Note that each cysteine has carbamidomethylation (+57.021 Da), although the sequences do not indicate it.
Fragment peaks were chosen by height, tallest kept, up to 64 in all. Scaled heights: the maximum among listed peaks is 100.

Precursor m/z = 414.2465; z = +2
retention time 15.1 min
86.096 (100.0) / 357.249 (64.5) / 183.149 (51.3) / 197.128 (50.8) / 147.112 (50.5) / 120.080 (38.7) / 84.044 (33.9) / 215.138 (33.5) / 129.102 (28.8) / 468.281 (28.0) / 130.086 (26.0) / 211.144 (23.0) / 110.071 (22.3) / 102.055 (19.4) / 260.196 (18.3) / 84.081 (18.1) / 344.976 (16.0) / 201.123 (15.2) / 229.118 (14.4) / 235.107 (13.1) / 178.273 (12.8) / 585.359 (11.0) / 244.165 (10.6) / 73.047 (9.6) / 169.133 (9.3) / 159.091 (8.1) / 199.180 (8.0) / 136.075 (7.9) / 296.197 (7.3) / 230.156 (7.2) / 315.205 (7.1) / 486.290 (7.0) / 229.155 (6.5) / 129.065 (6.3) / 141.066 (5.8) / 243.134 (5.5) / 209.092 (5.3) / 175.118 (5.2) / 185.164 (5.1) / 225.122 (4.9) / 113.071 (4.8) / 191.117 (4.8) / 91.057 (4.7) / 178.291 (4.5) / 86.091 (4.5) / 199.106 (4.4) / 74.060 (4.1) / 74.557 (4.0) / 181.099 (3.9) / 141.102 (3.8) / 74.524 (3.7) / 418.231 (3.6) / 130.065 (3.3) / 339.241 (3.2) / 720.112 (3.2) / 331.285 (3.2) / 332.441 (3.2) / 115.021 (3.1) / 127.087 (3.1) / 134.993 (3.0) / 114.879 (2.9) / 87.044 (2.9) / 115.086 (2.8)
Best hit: ELVEPIK [99%]
Modified residues: none; Elemental formula: C38H66N8O12; Calculated mass: 826.4800 Da; Backbone bonds with an ion: 5 of 6; Source protein: Prosaposin (PSAP, P07602); Species: Homo sapiens; Specificity: one end was not made by the enzyme
Identified fragments: imm. E-H2O at 84.04, imm. K-NH3 at 84.08, imm. L/I at 86.10, a1 at 102.06, y1-H2O at 129.10, y1-NH3 at 130.09, y1 at 147.11, int. PI-CO at 183.15, int. VE-CO at 201.12, int. PI at 211.14, a2 at 215.14, b2-H2O at 225.12, int. VE at 229.12, b2 at 243.13, y2 at 260.20, y3-H2O at 339.24, y3 at 357.25, y4-H2O at 468.28, y4 at 486.29, y5 at 585.36

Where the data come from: The sample was sourced from Homo sapiens. Sample details: material: conditioned medium; strain: follower subpopulation. Protein digestion was performed with trypsin. Instrument and fragmentation method: Thermo Orbitrap Fusion Lumos Tribrid, HCD.